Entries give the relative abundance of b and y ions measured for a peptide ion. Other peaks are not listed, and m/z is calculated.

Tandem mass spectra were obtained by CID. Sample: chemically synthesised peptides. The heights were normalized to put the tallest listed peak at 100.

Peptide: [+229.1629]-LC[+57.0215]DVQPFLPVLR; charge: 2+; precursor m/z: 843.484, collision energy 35
343.254: 11 = b1+;
484.324: 15 = y4+;
485.298: 2 = y8++;
503.285: 8 = b2+;
597.408: 5 = y5+;
618.312: 100 = b3+;
717.380: 22 = b4+;
744.477: 3 = y6+;
845.439: 7 = b5+;
942.492: 1 = b6+;
969.588: 18 = y8+;
1068.656: 93 = y9+;
1089.560: 14 = b7+;
1183.683: 11 = y10+;
1202.644: 31 = b8+;
1343.714: 24 = y11+;
1398.765: 3 = b10+;
1511.849: 8 = b11+

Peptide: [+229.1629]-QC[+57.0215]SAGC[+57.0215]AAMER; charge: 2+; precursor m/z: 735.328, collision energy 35
289.142: 2 = y5++;
304.162: 3 = y2+;
358.229: 44 = b1+;
369.157: 1 = y6++;
433.186: 2 = y8++;
435.202: 8 = y3+;
506.239: 17 = y4+;
518.259: 41 = b2+;
556.718: 2 = y10++;
577.276: 28 = y5+;
605.291: 35 = b3+;
676.329: 42 = b4+;
794.328: 37 = y7+;
865.365: 44 = y8+;
893.381: 36 = b6+;
952.398: 56 = y9+;
964.418: 49 = b7+;
1035.455: 80 = b8+;
1112.428: 100 = y10+;
1166.495: 38 = b9+;
1295.538: 77 = b10+

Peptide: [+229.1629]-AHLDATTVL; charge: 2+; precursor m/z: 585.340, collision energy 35
231.170: 5 = y2+;
333.692: 5 = b4++;
369.211: 15 = b5++;
419.735: 25 = b6++;
470.258: 100 = b7++;
519.793: 65 = b8++;
551.350: 5 = b3+;
666.377: 10 = b4+;
737.414: 10 = b5+;
838.462: 20 = b6+;
939.510: 15 = b7+

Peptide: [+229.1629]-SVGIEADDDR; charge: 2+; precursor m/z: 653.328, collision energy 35
290.146: 58 = y2+;
296.122: 2 = y5++;
317.202: 8 = b1+;
405.173: 24 = y3+;
416.271: 9 = b2+;
417.185: 4 = y7++;
445.696: 3 = y8++;
473.292: 12 = b3+;
495.230: 4 = y9++;
520.200: 5 = y4+;
586.376: 27 = b4+;
591.237: 31 = y5+;
715.419: 40 = b5+;
720.279: 6 = y6+;
786.456: 14 = b6+;
833.364: 5 = y7+;
890.385: 16 = y8+;
901.483: 82 = b7+;
989.453: 7 = y9+;
1016.510: 100 = b8+;
1131.537: 30 = b9+

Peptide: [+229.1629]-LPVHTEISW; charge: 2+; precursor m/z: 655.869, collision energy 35
205.097: 2 = y1+;
292.129: 6 = y2+;
338.721: 10 = b4++;
343.254: 6 = b1+;
389.245: 14 = b5++;
405.213: 2 = y3+;
440.307: 9 = b2+;
453.766: 100 = b6++;
510.308: 86 = b7++;
534.256: 1 = y4+;
539.375: 20 = b3+;
553.824: 66 = b8++;
635.304: 2 = y5+;
676.434: 15 = b4+;
772.362: 4 = y6+;
777.482: 6 = b5+;
906.525: 8 = b6+;
968.484: 4 = y8+;
1019.609: 7 = b7+

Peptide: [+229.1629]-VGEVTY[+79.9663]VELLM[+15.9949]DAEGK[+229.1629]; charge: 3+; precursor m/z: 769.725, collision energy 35
329.239: 9 = b1+;
376.276: 52 = y1+;
386.260: 2 = b2+;
433.297: 100 = y2+;
448.223: 10 = y6++;
504.765: 6 = y7++;
515.303: 2 = b3+;
561.307: 11 = y8++;
562.340: 61 = y3+;
614.371: 7 = b4+;
625.829: 9 = y9++;
633.377: 26 = y4+;
675.363: 11 = y10++;
715.419: 13 = b5+;
748.404: 60 = y5+;
796.878: 3 = y11++;
847.401: 2 = y12++;
895.439: 29 = y6+;
896.936: 8 = y13++;
958.448: 19 = b6+;
961.457: 2 = y14++;
989.968: 3 = y15++;
1008.523: 8 = y7+;
1057.517: 18 = b7+;
1121.607: 1 = y8+;
1186.559: 28 = b8+;
1250.650: 2 = y9+;
1299.644: 35 = b9+;
1412.728: 28 = b10+;
1559.763: 2 = b11+

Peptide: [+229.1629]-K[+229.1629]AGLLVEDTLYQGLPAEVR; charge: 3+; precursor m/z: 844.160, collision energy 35
274.187: 5 = y2+;
329.736: 2 = b2++;
358.247: 18 = b3++;
403.230: 2 = y3+;
414.789: 9 = b4++;
471.331: 41 = b5++;
474.267: 6 = y4+;
520.865: 21 = b6++;
571.320: 78 = y5+;
573.319: 11 = y10++;
585.387: 20 = b7++;
587.428: 28 = b1+;
642.900: 38 = b8++;
658.465: 11 = b2+;
681.357: 2 = y12++;
684.404: 31 = y6+;
693.424: 61 = b9++;
715.487: 7 = b3+;
741.425: 100 = y7+;
745.878: 14 = y13++;
749.966: 100 = b10++;
795.412: 3 = y14++;
828.571: 12 = b4+;
831.498: 37 = b11++;
851.954: 8 = y15++;
869.484: 29 = y8+;
895.527: 68 = b12++;
908.496: 5 = y16++;
924.038: 32 = b13++;
937.007: 2 = y17++;
941.655: 5 = b5+;
980.580: 52 = b14++;
1029.106: 10 = b15++;
1032.547: 48 = y9+;
1040.723: 10 = b6+;
1064.625: 6 = b16++;
1129.146: 7 = b17++;
1145.631: 8 = y10+;
1169.766: 6 = b7+;
1178.680: 23 = b18++;
1246.679: 11 = y11+;
1284.793: 3 = b8+;
1361.706: 6 = y12+;
1385.840: 2 = b9+;
1490.749: 3 = y13+;
1498.925: 3 = b10+;
1589.817: 2 = y14+;
1661.988: 3 = b11+

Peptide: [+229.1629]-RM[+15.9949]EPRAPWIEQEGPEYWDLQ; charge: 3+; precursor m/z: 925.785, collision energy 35
331.678: 9 = b3++;
561.267: 3 = y4+;
635.340: 6 = b8++;
662.349: 9 = b3+;
691.882: 12 = b9++;
724.330: 15 = y5+;
756.403: 18 = b10++;
820.432: 18 = b11++;
853.373: 12 = y6+;
884.954: 59 = b12++;
913.464: 9 = b13++;
950.425: 3 = y7+;
1007.447: 12 = y8+;
1008.976: 6 = y16++;
1026.512: 35 = b15++;
1057.503: 9 = y17++;
1108.044: 53 = b16++;
1201.083: 41 = b17++;
1258.597: 100 = b18++;
1264.548: 6 = y10+;
1315.139: 65 = b19++

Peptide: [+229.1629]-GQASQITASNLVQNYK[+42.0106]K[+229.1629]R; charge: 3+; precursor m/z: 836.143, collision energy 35
266.692: 2 = y2++;
287.192: 10 = b1+;
351.745: 5 = y3++;
415.250: 30 = b2+;
433.276: 8 = y4++;
486.287: 31 = b3+;
490.298: 9 = y5++;
532.377: 9 = y2+;
554.327: 16 = y6++;
573.319: 26 = b4+;
603.861: 22 = y7++;
660.404: 18 = y8++;
701.378: 100 = b5+;
702.482: 44 = y3+;
717.425: 16 = y9++;
760.941: 25 = y10++;
796.460: 33 = y11++;
814.462: 78 = b6+;
846.983: 33 = y12++;
865.546: 17 = y4+;
903.525: 37 = y13++;
915.510: 39 = b7+;
967.555: 22 = y14++;
979.589: 37 = y5+;
986.547: 25 = b8+;
988.026: 14 = b16++;
1011.071: 54 = y15++;
1046.589: 52 = y16++;
1073.579: 25 = b9+;
1107.647: 56 = y6+;
1110.619: 22 = y17++;
1166.655: 71 = b17++;
1187.622: 21 = b10+;
1206.716: 43 = y7+;
1300.706: 17 = b11+;
1319.800: 10 = y8+;
1399.774: 15 = b12+;
1433.843: 7 = y9+;
1520.875: 11 = y10+;
1527.833: 5 = b13+;
1591.912: 6 = y11+;
1641.876: 2 = b14+;
1692.959: 9 = y12+;
1804.939: 2 = b15+;
1806.043: 3 = y13+;
1975.045: 2 = b16+

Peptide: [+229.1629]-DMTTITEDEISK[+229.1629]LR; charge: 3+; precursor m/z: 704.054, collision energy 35
288.203: 3 = y2+;
323.234: 2 = y3++;
345.197: 14 = b1+;
366.750: 4 = y4++;
423.292: 29 = y5++;
476.238: 7 = b2+;
487.813: 100 = y6++;
545.327: 28 = y7++;
577.285: 7 = b3+;
609.848: 3 = y8++;
645.461: 9 = y3+;
660.372: 18 = y9++;
678.333: 19 = b4+;
716.914: 5 = y10++;
732.493: 12 = y4+;
767.438: 10 = y11++;
791.417: 21 = b5+;
817.962: 7 = y12++;
845.577: 13 = y5+;
883.482: 33 = y13++;
892.465: 8 = b6+;
911.979: 13 = b12++;
968.521: 35 = b13++;
974.620: 6 = y6+;
1021.507: 9 = b7+;
1089.646: 3 = y7+;
1136.534: 39 = b8+;
1218.689: 2 = y8+;
1265.577: 12 = b9+;
1319.737: 3 = y9+

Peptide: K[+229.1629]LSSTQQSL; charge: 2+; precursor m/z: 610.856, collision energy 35
219.134: 3 = y2+;
347.193: 14 = y3+;
437.763: 14 = b6++;
471.349: 27 = b2+;
475.251: 18 = y4+;
501.793: 100 = b7++;
545.309: 82 = b8++;
558.381: 18 = b3+;
576.299: 13 = y5+;
645.413: 11 = b4+;
663.331: 7 = y6+;
746.461: 19 = b5+;
750.363: 15 = y7+;
874.520: 47 = b6+;
1002.578: 11 = b7+

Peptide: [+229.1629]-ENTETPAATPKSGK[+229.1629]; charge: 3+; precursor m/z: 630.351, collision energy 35
324.716: 12 = y4++;
359.213: 15 = b1+;
373.242: 40 = y5++;
376.276: 21 = y1+;
423.766: 14 = y6++;
433.297: 32 = y2+;
459.285: 9 = y7++;
473.256: 26 = b2+;
494.803: 3 = y8++;
520.329: 90 = y3+;
543.329: 27 = y9++;
574.303: 11 = b3+;
593.853: 27 = y10++;
648.424: 16 = y4+;
658.375: 10 = y11++;
685.362: 3 = b11++;
703.346: 21 = b4+;
708.898: 11 = y12++;
728.878: 8 = b12++;
745.477: 100 = y5+;
757.388: 12 = b13++;
765.920: 6 = y13++;
804.394: 61 = b5+;
846.525: 13 = y6+;
901.446: 13 = b6+;
917.562: 16 = y7+;
972.484: 16 = b7+;
988.599: 29 = y8+;
1043.521: 18 = b8+;
1085.652: 5 = y9+;
1144.568: 38 = b9+